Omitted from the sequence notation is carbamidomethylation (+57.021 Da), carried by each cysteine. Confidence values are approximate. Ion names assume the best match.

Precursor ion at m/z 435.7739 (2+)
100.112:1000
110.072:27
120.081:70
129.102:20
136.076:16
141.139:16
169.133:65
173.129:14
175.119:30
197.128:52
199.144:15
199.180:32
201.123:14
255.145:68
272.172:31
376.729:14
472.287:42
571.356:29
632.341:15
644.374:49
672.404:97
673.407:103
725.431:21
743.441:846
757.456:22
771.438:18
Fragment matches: {"y1 +R": 175.119, "y5": 644.374, "y6 +L": 757.456, "a2": 199.180}
Candidate sequences: {"ILNIIER": "less likely", "LINILER": "less likely", "ILNILER": "less likely"}
Observed mass: 869.533 Da

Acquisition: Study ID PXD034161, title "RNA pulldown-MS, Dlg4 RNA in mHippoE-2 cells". In terms of species, the sample is from Mus musculus. Biotinylated synthetic RNA baits (A or m6A) on streptavidin-agarose incubated with mHippoE-2 cell lysate, washed at least five times, eluted with free biotin; LC-MS/MS on Q Exactive HF. Sample conditions: strain: mHippoE-2; material: hippocampal cell line lysate; extract: RNA pulldown, streptavidin-agarose, biotin elution. The enzyme used for digestion was trypsin. Mass spectrometer: Q Exactive HF.